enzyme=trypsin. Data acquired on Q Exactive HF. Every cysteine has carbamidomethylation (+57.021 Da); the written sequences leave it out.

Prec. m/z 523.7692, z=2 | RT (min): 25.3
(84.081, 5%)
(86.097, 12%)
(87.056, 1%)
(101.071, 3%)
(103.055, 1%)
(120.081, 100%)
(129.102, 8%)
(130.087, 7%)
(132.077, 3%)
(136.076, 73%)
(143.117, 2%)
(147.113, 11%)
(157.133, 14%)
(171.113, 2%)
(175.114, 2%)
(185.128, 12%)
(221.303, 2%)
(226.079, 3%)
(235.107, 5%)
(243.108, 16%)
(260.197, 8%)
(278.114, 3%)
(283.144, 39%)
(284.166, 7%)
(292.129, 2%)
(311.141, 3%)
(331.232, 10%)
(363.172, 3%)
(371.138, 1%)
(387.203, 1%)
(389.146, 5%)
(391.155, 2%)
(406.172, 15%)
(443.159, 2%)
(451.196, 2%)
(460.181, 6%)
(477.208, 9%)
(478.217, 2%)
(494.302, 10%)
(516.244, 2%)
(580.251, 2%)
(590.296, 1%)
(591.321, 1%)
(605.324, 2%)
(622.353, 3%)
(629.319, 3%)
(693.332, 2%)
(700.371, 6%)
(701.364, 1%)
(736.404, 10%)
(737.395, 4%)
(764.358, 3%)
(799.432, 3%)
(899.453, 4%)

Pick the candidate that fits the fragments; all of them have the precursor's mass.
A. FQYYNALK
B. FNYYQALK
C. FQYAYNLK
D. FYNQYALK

D fits best. Matched b and y ions: 4 for A, 5 for B, 3 for C and 8 for D.

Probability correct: 99%
Fragment ions:
y1 147.113
y2 260.197
y3 331.232
y4 494.302
y5 622.353
y6 736.404
y7 899.453
b2 311.141
y1-H2O 129.102
y1-NH3 130.087
y5-NH3 605.324
a2 283.144
internal AL-CO 157.133
internal AL 185.128
internal YA 235.107
internal NQ 243.108
internal YN 278.114
internal QY 292.129
internal YNQ 406.172
internal NQYA 477.208
K-NH3 immonium 84.081
L/I immonium 86.097
N immonium 87.056
Q immonium 101.071
F immonium 120.081
Y immonium 136.076